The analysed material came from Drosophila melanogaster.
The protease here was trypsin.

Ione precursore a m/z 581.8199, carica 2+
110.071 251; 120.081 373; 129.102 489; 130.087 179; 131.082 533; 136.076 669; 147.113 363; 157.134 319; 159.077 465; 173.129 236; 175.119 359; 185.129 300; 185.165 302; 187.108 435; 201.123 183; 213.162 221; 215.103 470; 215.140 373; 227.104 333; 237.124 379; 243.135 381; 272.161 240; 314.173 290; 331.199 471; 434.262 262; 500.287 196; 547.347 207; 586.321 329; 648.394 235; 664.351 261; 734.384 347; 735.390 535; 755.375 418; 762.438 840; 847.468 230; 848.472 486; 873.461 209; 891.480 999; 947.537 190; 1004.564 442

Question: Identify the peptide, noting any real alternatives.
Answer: SALENTLSSLK (almost certain, 99%)

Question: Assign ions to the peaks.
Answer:
147.113: y1
434.262: y4
547.347: y5
648.394: y6
762.438: y7
891.480: y8
1004.564: y9
159.077: b2
272.161: b3
129.102: y1-H2O
130.087: y1-NH3
873.461: y8-H2O
131.082: a2
314.173: int ALE

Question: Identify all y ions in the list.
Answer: y1, y4, y5, y6, y7, y8 and y9.

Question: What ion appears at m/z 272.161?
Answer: You are looking at b3 at m/z 272.161, which corresponds to the first 3 residues (SAL), charge 1+.

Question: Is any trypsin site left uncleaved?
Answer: Zero.

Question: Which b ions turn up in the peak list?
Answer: b2 and b3.